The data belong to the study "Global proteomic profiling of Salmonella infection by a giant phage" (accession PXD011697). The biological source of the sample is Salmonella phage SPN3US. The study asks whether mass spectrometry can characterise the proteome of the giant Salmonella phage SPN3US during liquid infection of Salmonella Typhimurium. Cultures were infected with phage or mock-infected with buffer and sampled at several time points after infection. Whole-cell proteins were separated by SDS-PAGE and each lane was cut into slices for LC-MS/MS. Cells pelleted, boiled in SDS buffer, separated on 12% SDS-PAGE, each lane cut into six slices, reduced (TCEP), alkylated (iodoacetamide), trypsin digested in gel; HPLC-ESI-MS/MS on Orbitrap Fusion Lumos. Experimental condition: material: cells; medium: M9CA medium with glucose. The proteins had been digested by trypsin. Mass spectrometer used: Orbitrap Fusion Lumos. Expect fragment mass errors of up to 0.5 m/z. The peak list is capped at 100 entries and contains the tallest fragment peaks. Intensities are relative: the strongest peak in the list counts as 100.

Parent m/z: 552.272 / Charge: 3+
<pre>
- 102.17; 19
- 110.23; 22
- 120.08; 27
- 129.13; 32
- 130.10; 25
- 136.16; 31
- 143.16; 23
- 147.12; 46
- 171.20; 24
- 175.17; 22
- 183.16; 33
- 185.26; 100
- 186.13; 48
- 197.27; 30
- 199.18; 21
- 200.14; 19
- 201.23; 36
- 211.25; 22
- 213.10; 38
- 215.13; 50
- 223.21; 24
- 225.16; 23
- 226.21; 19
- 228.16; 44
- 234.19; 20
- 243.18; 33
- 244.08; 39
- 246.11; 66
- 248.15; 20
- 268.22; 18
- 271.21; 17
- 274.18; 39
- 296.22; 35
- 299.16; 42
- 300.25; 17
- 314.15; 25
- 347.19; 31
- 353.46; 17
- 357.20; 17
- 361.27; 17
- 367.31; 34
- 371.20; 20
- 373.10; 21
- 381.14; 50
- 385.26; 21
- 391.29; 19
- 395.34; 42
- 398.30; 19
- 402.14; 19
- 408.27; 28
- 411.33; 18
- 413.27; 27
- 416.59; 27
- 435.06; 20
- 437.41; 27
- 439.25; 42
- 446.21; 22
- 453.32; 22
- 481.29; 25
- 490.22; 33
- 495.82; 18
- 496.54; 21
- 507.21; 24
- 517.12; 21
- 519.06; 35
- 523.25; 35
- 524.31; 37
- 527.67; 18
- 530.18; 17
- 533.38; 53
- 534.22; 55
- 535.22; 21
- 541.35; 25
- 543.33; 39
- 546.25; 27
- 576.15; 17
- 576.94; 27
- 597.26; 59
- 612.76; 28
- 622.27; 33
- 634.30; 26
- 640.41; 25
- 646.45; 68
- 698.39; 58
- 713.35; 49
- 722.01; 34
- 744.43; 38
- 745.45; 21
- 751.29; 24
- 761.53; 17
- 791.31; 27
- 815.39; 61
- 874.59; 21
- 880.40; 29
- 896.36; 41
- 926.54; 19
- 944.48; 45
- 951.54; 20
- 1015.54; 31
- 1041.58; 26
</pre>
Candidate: ELAVQVAEAM[Oxidation]TDFSK
Estimated confidence: 0.99
Formula: C71H115N17O26S | Bonds covered: 12 of 14 | Neutral mass: 1653.794 Da
Ion assignments: 815.39: y_7, 597.26: y_5, 381.14: y_3, 215.13: a_2, 147.12: y_1, 944.48: y_8, 744.43: y_6, 243.18: b_2, 129.13: y_1-H2O, 1015.54: y_9, 408.27: y_7²⁺, 120.08: immonium F, 413.27: b_4, 314.15: b_3, 541.35: b_5, 640.41: b_6, 225.16: b_2-H2O, 745.45: y_6 M+1, 234.19: y_2